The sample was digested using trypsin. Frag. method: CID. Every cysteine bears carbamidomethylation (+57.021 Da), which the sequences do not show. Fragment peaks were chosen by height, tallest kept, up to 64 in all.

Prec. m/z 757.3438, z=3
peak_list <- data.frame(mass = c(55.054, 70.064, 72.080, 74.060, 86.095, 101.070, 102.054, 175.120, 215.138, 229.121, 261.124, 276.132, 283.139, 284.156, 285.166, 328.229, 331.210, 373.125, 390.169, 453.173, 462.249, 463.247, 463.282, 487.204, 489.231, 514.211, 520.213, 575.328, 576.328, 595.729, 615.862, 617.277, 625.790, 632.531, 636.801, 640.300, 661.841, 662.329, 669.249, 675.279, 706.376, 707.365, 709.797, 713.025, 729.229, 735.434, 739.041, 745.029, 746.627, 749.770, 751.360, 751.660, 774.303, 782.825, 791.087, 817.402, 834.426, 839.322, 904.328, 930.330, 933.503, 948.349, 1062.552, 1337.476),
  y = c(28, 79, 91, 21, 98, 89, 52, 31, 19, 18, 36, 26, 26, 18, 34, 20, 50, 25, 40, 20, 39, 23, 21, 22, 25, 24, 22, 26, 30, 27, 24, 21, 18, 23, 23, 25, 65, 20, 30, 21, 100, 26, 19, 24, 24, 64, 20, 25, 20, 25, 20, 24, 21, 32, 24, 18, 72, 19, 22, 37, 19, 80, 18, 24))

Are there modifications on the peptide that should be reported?
None.

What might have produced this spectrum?
DMHDQYGTPYEVQMLMGVR
Assignment confidence: 99%
Also possible: none in contention

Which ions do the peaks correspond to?
706.376,y6
86.095,immonium L/I
72.080,immonium V
101.070,immonium Q
948.349,b8
70.064,immonium P
834.426,y7
661.841,y11++
102.054,immonium E
331.210,y3
390.169,int(PYE)
462.249,y4
930.330,b8-H2O
261.124,int(PY)
782.825,b13++
175.120,y1
669.249,b11++
595.729,b10-H2O++
575.328,y5
751.660,precursor-NH3+++
774.303,b13-NH3++
74.060,immonium T
709.797,b12-H2O++
933.503,y8
839.322,b14-H2O++
1062.552,y9
817.402,y7-NH3
229.121,int(EV)

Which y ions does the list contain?
y1, y3, y4, y5, y6, y7, y8, y9 and y11.

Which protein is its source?
proline dehydrogenase (yusM, I3R3V4), residues 212 to 230.